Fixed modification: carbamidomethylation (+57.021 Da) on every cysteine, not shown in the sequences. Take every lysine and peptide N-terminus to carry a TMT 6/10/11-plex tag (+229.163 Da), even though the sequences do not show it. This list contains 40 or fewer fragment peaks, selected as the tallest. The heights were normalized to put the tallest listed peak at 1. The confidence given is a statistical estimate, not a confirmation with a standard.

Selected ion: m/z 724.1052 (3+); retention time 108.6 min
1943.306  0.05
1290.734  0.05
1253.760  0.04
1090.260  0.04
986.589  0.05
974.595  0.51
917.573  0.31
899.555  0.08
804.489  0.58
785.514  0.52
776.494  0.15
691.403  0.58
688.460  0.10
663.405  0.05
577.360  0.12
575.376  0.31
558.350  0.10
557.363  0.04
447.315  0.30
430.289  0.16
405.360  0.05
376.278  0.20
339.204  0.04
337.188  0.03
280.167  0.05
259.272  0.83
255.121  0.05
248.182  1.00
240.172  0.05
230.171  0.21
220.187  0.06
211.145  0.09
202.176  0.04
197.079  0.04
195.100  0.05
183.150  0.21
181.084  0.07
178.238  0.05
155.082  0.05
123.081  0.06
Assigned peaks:
* 155.082 = int(GP)
* 183.150 = int(PL-CO)
* 211.145 = int(PL)
* 230.171 = intact tag
* 339.204 = int(PLQ)
* 376.278 = y1
* 430.289 = b2
* 447.315 = y2
* 557.363 = y3-H2O
* 558.350 = y3-NH3
* 575.376 = y3
* 577.360 = b3
* 663.405 = a4
* 688.460 = y4
* 691.403 = b4
* 776.494 = a5
* 785.514 = y5
* 804.489 = b5
* 899.555 = y6
* 917.573 = b6
* 974.595 = b7
* 986.589 = y7
* 1253.760 = y10
Proposed peptide: TVFNLLGPLSNPLQAK (confidence 0.99)
Calculated monoisotopic mass: 2169.2927 Da
Backbone bonds with an ion: 13 of 15
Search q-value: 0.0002
Protein: Anthranilate phosphoribosyltransferase (trpD, P03947)
Protein's organism: Bacillus subtilis
Observed mass: 2169.294 Da
Residues whose order the peaks leave open: T1-V2, P8-L9

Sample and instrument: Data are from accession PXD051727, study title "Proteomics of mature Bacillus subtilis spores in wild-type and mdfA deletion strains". The sample under study is from Bacillus subtilis PY79. The sample: strain: PY79; material: mature spores; extract: high pH reversed-phase peptide fraction; fraction: 8. The sample was digested using trypsin. MS used: Orbitrap Fusion.